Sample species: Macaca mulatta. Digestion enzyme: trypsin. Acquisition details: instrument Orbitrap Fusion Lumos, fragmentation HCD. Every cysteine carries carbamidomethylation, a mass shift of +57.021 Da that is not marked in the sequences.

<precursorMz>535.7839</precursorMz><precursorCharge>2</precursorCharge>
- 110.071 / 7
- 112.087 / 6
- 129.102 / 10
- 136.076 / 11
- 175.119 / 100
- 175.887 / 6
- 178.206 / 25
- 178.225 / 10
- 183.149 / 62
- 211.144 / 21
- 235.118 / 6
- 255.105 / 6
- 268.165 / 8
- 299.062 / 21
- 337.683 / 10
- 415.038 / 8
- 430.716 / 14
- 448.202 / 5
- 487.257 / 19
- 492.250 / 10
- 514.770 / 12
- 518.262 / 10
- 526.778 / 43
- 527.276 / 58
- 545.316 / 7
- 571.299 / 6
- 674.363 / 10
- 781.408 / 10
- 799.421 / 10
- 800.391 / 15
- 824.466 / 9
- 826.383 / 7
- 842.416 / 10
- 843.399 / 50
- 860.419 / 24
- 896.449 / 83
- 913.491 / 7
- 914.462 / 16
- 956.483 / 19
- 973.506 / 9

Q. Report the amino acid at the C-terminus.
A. Arginine, written R.

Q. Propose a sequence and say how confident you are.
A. PLGEEVRDR (0.99)

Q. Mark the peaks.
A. imm(R-17) (112.087), y1 (175.119), a2 (183.149), b2 (211.144), b3 (268.165), y5^2 (337.683), y7^2 (430.716), y8^2 (487.257), parent-18^2 (526.778), y4 (545.316), y5 (674.363), y7-18 (842.416), y7-17 (843.399), y7 (860.419), b8 (896.449), y8-17 (956.483), y8 (973.506)

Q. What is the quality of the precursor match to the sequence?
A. That is an error of +1.5 ppm, since the calculated m/z is 535.7831.